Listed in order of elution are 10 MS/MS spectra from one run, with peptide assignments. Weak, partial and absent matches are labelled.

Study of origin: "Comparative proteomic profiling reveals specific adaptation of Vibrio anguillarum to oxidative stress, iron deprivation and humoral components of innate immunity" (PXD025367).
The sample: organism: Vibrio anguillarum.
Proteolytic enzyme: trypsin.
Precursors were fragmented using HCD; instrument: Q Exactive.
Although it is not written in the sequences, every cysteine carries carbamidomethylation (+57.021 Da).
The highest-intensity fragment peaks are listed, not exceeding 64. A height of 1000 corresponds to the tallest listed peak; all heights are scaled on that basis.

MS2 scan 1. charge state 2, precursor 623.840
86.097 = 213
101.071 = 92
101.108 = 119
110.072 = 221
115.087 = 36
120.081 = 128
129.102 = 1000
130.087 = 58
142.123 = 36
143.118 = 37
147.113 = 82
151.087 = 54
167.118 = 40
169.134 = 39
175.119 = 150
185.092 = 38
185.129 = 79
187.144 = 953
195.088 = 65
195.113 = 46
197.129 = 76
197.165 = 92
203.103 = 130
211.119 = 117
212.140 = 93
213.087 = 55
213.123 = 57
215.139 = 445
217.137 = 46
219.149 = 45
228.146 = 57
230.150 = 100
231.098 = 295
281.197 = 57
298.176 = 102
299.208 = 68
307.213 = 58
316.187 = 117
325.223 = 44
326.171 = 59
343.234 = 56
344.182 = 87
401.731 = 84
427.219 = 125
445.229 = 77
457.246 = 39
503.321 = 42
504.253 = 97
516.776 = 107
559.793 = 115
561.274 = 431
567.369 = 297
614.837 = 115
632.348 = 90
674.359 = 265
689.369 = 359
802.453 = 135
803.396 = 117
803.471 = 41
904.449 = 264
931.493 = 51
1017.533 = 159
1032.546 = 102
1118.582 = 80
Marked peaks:
561.274 → y7
674.359 → y8
904.449 → y10
86.097 → Imm-L/I
1017.533 → y11
175.119 → y1
101.108 → a1
803.396 → y9
316.187 → internal TIT
559.793 → y12 2+
614.837 → precursor-H2O 2+
298.176 → internal TIT-H2O
230.150 → b2
504.253 → y6
212.140 → b2-H2O
344.182 → internal ITE
1118.582 → y12
445.229 → internal TITE
326.171 → internal ITE-H2O
213.123 → b2-NH3
343.234 → b3
325.223 → b3-H2O
Peptide candidates:
#1 KTITELGGGGGTR	99%
Explained intensity: 33%
Residues whose order the peaks leave open: G8-T12

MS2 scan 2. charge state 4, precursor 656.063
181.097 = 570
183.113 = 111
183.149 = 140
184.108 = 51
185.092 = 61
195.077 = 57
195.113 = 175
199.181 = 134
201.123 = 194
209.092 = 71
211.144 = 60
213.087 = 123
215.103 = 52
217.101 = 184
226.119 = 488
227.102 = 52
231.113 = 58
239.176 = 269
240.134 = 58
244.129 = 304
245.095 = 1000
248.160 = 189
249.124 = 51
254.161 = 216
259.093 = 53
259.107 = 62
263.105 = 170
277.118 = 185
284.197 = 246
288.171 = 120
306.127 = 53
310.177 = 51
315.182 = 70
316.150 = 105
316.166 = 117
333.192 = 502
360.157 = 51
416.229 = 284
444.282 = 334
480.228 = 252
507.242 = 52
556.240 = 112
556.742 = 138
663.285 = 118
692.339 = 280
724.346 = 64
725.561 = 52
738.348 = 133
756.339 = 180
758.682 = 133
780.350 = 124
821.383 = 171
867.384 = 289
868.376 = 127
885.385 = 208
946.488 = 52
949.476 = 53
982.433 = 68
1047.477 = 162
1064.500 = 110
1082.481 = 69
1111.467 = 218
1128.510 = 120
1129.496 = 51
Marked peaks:
333.192 → y2
416.229 → y3-CH4SO
692.339 → y5-CH4SO
480.228 → y3
284.197 → b3
1111.467 → y8-NH3
885.385 → y6
756.339 → y5
821.383 → y6-CH4SO
1047.477 → y16 2+
556.742 → y8-NH3 2+ isotope
1128.510 → y8
316.166 → y2-NH3
556.240 → y8-NH3 2+
1064.500 → y8-CH4SO
315.182 → y2-H2O
724.346 → internal PM[Oxidation]PRPE
949.476 → y7-CH4SO
507.242 → y7 2+
Peptide candidates:
#1 GLLPM[Oxidation]PRPEEEEVDKEFEM[Oxidation]WK	90%
Explained intensity: 32%
Residues whose order the peaks leave open: G1-L3, P4-M5, P6-V13, F17-E18, W20-K21

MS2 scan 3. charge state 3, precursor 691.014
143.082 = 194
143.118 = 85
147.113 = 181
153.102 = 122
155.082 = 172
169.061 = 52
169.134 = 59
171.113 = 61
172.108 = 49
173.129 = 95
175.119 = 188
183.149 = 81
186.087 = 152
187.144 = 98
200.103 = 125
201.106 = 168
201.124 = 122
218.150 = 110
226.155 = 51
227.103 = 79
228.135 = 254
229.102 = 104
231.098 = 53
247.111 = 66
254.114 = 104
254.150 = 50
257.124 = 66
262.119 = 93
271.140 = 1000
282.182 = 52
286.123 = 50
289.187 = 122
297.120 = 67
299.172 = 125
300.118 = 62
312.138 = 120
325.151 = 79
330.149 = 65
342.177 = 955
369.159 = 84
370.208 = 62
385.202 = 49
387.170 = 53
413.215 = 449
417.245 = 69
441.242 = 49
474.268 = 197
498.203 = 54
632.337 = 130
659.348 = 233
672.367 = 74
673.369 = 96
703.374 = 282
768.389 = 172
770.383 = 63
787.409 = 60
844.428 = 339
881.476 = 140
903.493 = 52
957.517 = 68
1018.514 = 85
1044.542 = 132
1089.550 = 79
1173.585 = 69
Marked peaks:
271.140 → internal QAA
413.215 → internal NLGQ
844.428 → y9
228.135 → b2
659.348 → y7
474.268 → y5
147.113 → y1
299.172 → b3
201.124 → y2-NH3
289.187 → y3
218.150 → y2
417.245 → y4
957.517 → y10
257.124 → internal GQA
770.383 → b8
370.208 → b4
787.409 → y8
254.150 → internal VGP
Peptide candidates:
#1 VQAAVGPM[Oxidation]TENLGQGQGQAAK	99%
Explained intensity: 40%
Residues whose order the peaks leave open: V1-Q2, V5-M8, T9-N11, G15-Q16

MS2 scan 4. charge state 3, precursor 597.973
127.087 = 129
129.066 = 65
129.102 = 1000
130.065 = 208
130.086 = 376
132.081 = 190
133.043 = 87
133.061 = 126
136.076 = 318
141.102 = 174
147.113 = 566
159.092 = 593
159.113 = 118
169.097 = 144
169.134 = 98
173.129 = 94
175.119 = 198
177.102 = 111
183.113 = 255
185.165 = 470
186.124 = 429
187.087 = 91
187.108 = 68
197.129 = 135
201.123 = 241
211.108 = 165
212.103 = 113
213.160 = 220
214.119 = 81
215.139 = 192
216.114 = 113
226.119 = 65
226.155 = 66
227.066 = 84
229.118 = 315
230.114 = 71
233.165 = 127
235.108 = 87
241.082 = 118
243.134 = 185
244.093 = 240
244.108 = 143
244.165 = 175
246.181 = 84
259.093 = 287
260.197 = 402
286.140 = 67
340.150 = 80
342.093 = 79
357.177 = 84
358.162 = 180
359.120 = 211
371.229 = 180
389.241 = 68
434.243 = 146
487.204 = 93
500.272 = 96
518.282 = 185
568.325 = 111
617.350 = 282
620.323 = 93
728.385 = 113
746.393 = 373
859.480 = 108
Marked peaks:
129.102 → y1-H2O
147.113 → y1
185.165 → a2
260.197 → y2
130.086 → y1-NH3
746.393 → y6
617.350 → y5
213.160 → b2
359.120 → internal DQD
518.282 → y4
358.162 → internal EVE
371.229 → y3-H2O
728.385 → y6-H2O
859.480 → y7
500.272 → y4-H2O
487.204 → internal EVEE
357.177 → internal IDQ
340.150 → internal EVE-H2O
389.241 → y3
Peptide candidates:
#1 VIDQDASGFIEVEELK	50%
#2 VLDQDASGFLEVEELK	50%

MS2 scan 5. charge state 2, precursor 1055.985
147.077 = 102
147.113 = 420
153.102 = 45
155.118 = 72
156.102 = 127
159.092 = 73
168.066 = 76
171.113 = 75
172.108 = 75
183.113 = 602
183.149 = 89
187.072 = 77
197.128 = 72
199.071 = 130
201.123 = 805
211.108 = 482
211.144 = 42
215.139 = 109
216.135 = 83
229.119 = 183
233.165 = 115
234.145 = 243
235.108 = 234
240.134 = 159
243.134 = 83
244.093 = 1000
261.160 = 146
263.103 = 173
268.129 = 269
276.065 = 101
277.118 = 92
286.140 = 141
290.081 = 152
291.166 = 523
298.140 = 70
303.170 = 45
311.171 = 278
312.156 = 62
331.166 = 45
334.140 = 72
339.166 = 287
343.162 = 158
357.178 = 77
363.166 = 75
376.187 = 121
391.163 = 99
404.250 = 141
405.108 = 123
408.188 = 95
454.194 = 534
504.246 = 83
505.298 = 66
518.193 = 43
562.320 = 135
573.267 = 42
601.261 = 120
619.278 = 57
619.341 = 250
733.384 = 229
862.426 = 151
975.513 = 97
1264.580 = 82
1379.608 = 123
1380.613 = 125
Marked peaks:
244.093 → internal EN
201.123 → a2
454.194 → b5-H2O
291.166 → y3
211.108 → b2-H2O
147.113 → y1
339.166 → b4-H2O
268.129 → b3-H2O
619.341 → y7
234.145 → y2
235.108 → internal DF-CO
733.384 → y8
229.119 → b2
263.103 → internal DF
343.162 → internal VGAD
290.081 → internal CE
862.426 → y9
261.160 → internal FL
404.250 → y4
286.140 → b3
562.320 → y6
1380.613 → y13 isotope
1379.608 → y13
405.108 → internal DCE
376.187 → internal DFL
601.261 → b6-H2O
233.165 → internal FL-CO
215.139 → internal TL
276.065 → internal DC
391.163 → internal GADF
975.513 → y10
216.135 → y2-H2O
243.134 → internal EI
1264.580 → y12
187.072 → internal AD
357.178 → b4
171.113 → internal LG
197.128 → internal TL-H2O
334.140 → internal ADF
505.298 → y5
619.278 → b6
518.193 → internal LDCE
Peptide candidates:
#1 EVGADFLDCEIENGGTLGSK	99%
Explained intensity: 78%
Residues whose order the peaks leave open: E1-V2, D5-F6, C9-E10

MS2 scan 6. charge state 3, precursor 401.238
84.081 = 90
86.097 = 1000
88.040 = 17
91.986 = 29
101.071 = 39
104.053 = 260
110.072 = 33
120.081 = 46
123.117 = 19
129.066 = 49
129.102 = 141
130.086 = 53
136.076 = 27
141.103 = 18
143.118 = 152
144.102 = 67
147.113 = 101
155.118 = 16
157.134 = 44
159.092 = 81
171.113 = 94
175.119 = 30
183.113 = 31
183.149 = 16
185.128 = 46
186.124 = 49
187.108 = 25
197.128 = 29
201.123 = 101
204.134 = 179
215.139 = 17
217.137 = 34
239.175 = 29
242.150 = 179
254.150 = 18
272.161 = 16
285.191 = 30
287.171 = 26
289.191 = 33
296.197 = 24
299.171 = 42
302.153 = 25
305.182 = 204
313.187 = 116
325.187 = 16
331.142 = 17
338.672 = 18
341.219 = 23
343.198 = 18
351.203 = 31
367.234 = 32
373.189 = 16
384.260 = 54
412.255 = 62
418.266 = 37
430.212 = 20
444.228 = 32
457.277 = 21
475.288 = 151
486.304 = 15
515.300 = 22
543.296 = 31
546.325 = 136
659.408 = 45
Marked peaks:
86.097 → Imm-L/I
104.053 → Imm-M
305.182 → y3
204.134 → y2
242.150 → b3
143.118 → internal GI-CO
475.288 → y5
129.102 → y1-H2O
546.325 → y6
313.187 → b4
147.113 → y1
201.123 → y4-NH3 2+
171.113 → internal GI
84.081 → Imm-K-NH3
412.255 → b5
384.260 → a5
130.086 → y1-NH3
186.124 → y2-H2O
129.066 → b2
185.128 → internal IA
659.408 → y7
157.134 → internal IA-CO
101.071 → a2
418.266 → y4
543.296 → b6
285.191 → a4
197.128 → internal LT-H2O
287.171 → y3-H2O
302.153 → internal AVM
187.108 → y2-NH3
341.219 → internal GIAV
515.300 → a6
457.277 → y5-H2O
254.150 → internal GLT-H2O
343.198 → internal AGLT
215.139 → internal LT
272.161 → internal GLT
373.189 → internal MLAG
Peptide candidates:
#1 AGIAVMLAGLTGK	99%
Explained intensity: 83%
Residues whose order the peaks leave open: A1-G2

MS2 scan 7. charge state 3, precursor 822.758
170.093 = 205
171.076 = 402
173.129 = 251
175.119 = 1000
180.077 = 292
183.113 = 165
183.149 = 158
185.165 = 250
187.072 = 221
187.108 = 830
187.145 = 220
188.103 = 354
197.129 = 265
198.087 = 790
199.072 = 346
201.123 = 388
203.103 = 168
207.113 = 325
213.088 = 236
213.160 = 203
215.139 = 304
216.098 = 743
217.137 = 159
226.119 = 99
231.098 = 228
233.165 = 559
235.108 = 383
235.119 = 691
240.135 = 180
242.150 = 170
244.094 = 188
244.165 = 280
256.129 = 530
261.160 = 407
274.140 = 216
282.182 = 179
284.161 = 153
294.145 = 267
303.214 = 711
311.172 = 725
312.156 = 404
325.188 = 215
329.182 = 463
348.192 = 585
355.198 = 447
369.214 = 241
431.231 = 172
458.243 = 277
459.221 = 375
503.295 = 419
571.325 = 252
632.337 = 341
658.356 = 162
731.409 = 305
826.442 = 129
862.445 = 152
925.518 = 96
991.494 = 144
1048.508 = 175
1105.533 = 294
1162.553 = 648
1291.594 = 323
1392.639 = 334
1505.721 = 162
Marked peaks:
175.119 → y1
187.108 → internal SV
198.087 → b2-H2O
216.098 → b2
311.172 → b3-H2O
303.214 → y2
1162.553 → y11
348.192 → internal SIF
233.165 → internal IF-CO
256.129 → internal SVS-H2O
329.182 → b3
503.295 → y4
261.160 → internal IF
312.156 → b3-NH3
201.123 → internal SI
459.221 → b4-NH3
188.103 → a2
199.072 → b2-NH3
632.337 → y5
1392.639 → y13
1291.594 → y12
731.409 → y6
215.139 → internal LT
1105.533 → y10
458.243 → b4-H2O
197.129 → internal LT-H2O
571.325 → b5-H2O
173.129 → internal SI-CO
185.165 → internal VL-CO
213.088 → internal TE-H2O
231.098 → internal TE
187.072 → internal EG
187.145 → internal LT-CO
274.140 → internal SVS
213.160 → internal VL
244.094 → internal EGG
1048.508 → y9
203.103 → internal TE-CO
183.113 → internal SI-H2O
658.356 → b6-H2O
1505.721 → y14
862.445 → y7
991.494 → y8
Peptide candidates:
#1 QSIFISVSVLTEGGGEMVEAEKR	99%
Explained intensity: 75%
Residues whose order the peaks leave open: Q1-S2, F4-V9, A20-E21

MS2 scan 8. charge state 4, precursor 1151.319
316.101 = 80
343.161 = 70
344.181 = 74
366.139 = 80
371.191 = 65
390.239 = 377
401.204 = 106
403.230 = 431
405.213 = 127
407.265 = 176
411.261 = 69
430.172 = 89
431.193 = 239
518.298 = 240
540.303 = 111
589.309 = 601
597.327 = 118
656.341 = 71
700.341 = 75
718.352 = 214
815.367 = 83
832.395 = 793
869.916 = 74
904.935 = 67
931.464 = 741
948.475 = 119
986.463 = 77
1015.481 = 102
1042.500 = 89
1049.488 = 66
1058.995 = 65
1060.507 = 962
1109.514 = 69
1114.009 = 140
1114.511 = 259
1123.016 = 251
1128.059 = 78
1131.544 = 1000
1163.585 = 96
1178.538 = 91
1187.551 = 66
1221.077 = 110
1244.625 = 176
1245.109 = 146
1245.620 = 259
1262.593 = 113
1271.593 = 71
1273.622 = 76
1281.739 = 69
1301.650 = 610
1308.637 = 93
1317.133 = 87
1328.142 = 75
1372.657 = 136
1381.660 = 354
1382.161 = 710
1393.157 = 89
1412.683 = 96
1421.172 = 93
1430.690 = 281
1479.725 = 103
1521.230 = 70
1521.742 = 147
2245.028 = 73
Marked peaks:
1131.544 → y9
1060.507 → y8
832.395 → y6
931.464 → y7
1382.161 → b24 2+ isotope
1301.650 → y11
589.309 → y4
403.230 → y3
390.239 → b3
1381.660 → b24 2+
1430.690 → y12
1245.620 → b21 2+ isotope
1114.511 → y9-NH3
518.298 → b4
431.193 → internal PGFE
718.352 → y5
1244.625 → y10
1521.742 → b27-NH3 2+
1245.109 → b21 2+
1372.657 → b24-H2O 2+
405.213 → internal YLQ
948.475 → b8
597.327 → internal PVTLEG
540.303 → internal PVTLE
401.204 → internal TLEG
1479.725 → b26 2+
1412.683 → y12-H2O
1163.585 → b20 2+
1421.172 → b25-H2O 2+
1042.500 → y8-H2O
430.172 → internal NEW
1317.133 → b23 2+
815.367 → y6-NH3
1128.059 → b19 2+
1273.622 → b22 2+
700.341 → y5-H2O
344.181 → internal TLE
656.341 → internal PGFEPK
1521.230 → b27-H2O 2+
343.161 → internal EVN
411.261 → internal PVTL
371.191 → internal EGLA
Peptide candidates:
#1 LYLQPGFEPKPEFIHQSQDAYGSEPVTLEGLAEVNEWVER	99%
Explained intensity: 84%
Residues whose order the peaks leave open: L1-L3, P5-E8, P9-D19, P25-V26, T27-L28, V38-R40

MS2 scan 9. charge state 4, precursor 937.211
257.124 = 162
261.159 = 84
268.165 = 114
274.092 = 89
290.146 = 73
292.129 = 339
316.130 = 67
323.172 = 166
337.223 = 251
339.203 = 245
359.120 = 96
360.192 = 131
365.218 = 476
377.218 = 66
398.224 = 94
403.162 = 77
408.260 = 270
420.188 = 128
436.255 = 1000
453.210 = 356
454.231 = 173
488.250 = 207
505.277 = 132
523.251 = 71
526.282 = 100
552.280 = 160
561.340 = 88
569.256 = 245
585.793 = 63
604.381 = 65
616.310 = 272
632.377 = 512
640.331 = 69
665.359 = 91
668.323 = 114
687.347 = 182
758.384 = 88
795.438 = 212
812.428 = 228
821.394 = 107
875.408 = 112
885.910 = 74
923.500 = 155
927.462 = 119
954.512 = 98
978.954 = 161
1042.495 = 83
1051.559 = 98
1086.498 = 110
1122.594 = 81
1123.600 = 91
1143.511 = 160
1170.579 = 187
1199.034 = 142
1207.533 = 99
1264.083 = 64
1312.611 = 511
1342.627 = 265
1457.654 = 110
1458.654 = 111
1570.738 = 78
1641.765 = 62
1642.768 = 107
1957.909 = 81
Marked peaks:
436.255 → b5
632.377 → b7
1312.611 → y22 2+
365.218 → internal PPGI
453.210 → y3
292.129 → internal YQ
616.310 → internal PVYQQ
408.260 → a5
1342.627 → y11
569.256 → internal PLQDD
339.203 → internal PLQ
812.428 → y6
795.438 → b8
488.250 → internal PVYQ
1170.579 → y9
687.347 → internal PVYQQA
454.231 → internal PLQD
323.172 → b4
257.124 → internal QQ
978.954 → y16 2+
1143.511 → y19 2+
552.280 → y4
923.500 → b9
1199.034 → y20-NH3 2+
360.192 → internal PVY
420.188 → internal YQQ
927.462 → y7
668.323 → internal PLQDDV
268.165 → internal PGI
875.408 → y22 3+
1458.654 → y12 isotope
1457.654 → y12
821.394 → y14 2+
1642.768 → y14 isotope
1207.533 → y20 2+
1051.559 → b10
359.120 → internal QDD
1123.600 → b11 isotope
665.359 → y5
561.340 → internal PPGIPV
261.159 → internal FL
1042.495 → y8
1122.594 → b11
1570.738 → y13
885.910 → y15 2+
290.146 → y2
316.130 → internal WE
604.381 → a7
1264.083 → y21 2+
585.793 → y9 2+
1641.765 → y14
Peptide candidates:
#1 APPGIPVYQQAPLQDDVWEALDGDKDDFLVYDR	99%
Explained intensity: 88%
Residues whose order the peaks leave open: A1-G4, P6-V7, D15-V17, G23-D24, D32-R33

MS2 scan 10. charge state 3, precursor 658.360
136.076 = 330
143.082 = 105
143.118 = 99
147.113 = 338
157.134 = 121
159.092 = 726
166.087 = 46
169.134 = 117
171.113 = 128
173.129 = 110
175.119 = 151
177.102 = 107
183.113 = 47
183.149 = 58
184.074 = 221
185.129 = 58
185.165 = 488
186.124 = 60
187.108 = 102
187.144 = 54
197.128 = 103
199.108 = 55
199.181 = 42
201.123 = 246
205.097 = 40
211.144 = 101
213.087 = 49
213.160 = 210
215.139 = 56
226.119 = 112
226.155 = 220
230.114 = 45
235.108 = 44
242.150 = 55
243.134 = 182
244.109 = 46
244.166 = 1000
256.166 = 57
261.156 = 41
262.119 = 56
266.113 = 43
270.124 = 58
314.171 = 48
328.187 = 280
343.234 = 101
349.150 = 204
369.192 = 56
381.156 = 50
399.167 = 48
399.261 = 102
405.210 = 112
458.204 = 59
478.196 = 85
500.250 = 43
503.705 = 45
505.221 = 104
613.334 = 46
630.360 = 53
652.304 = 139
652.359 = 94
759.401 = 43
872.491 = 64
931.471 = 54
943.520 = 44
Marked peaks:
244.166 → y2
159.092 → Imm-W
185.165 → a2
147.113 → y1
328.187 → b3
201.123 → internal TV
226.155 → y2-H2O
213.160 → b2
243.134 → internal LE
171.113 → internal VA
157.134 → internal AL-CO
169.134 → internal VP-CO
173.129 → internal TV-CO
177.102 → internal GF-CO
505.221 → internal WGFN
197.128 → internal VP
343.234 → y3
143.118 → internal VA-CO
652.359 → y11 2+
872.491 → y7
458.204 → internal DVWG
185.129 → internal AL
262.119 → internal FN
215.139 → internal LE-CO
931.471 → b8
630.360 → y5
314.171 → internal VDV
183.113 → internal TV-H2O
244.109 → internal WG
613.334 → b5
943.520 → y8
759.401 → y6
500.250 → internal VDVW
205.097 → internal GF
Peptide candidates:
#1 IVDVWGFNVALEWTVPK	99%
Explained intensity: 67%
Residues whose order the peaks leave open: I1-V2, V4-W5, F7-N8, W13-T14